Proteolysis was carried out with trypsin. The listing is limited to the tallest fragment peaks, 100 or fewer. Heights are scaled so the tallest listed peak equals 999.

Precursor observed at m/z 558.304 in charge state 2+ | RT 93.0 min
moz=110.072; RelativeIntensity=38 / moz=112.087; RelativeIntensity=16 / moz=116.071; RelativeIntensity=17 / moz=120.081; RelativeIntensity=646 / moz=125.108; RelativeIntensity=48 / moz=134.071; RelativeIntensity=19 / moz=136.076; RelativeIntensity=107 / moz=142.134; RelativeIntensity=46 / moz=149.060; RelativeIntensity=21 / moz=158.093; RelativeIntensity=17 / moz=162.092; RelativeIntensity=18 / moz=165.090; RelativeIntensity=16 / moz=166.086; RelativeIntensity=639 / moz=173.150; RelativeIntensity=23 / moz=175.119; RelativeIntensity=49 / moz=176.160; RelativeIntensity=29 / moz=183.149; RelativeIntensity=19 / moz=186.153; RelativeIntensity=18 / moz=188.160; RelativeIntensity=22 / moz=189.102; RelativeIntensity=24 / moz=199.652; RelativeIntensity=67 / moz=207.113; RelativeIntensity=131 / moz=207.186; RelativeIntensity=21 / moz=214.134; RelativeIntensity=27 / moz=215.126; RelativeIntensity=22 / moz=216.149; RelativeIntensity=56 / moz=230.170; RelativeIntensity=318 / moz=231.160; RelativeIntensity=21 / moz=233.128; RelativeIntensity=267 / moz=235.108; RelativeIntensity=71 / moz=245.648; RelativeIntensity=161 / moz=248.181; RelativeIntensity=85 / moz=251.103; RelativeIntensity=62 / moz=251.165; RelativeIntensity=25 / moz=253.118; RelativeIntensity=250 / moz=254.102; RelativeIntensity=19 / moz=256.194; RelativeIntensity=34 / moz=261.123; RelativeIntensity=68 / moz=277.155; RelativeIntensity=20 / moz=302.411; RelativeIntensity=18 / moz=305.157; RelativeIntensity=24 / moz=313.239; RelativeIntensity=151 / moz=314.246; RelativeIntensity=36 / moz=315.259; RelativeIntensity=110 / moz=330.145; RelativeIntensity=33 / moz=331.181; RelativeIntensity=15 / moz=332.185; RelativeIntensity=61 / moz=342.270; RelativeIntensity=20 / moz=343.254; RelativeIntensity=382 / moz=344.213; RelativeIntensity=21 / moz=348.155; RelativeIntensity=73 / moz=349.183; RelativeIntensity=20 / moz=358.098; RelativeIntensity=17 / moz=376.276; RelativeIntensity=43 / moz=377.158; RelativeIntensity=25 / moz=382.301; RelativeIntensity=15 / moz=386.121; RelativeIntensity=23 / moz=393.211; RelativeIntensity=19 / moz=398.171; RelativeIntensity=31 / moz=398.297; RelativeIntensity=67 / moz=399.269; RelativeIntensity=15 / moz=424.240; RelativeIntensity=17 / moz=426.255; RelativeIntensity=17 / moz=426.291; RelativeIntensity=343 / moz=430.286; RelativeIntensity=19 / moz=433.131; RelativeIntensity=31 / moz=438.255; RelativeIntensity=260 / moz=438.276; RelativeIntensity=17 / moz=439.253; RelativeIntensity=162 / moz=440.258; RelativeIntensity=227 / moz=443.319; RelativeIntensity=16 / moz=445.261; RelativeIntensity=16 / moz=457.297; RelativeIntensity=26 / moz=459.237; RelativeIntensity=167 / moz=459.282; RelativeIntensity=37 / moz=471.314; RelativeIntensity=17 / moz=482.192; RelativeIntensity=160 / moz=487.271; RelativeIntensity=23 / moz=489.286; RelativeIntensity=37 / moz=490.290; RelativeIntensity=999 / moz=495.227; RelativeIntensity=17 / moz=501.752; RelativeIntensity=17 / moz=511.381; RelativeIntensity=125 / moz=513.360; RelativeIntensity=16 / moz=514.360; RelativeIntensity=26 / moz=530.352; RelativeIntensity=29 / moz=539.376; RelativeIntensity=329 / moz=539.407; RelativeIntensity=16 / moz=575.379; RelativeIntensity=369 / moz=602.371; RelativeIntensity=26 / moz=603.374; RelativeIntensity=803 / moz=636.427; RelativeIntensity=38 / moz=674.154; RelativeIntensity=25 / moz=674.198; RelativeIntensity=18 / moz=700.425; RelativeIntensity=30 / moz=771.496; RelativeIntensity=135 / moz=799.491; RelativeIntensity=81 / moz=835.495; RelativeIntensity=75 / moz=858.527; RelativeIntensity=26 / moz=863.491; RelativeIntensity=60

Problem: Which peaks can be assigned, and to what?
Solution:
mz,ion
120.081,immonium F
136.076,immonium Y
166.086,y1
230.170,intact tag
233.128,int. PY-28
235.108,y2-18
251.103,int. YS
253.118,y2
261.123,int. PY
315.259,a1
330.145,int. PYS-18
343.254,b1
348.155,int. PYS
398.171,y3-18
426.291,b2-64
490.290,b2
495.227,y4-18
539.376,b3-64
575.379,a3
603.374,b3
636.427,b4-64
700.425,b4
799.491,b5-64
835.495,a5
863.491,b5

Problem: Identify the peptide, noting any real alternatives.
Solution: [TMT6plex]-LM[Oxidation]LPYSF
Chance of being right: 99%

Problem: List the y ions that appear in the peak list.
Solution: y1 and y2.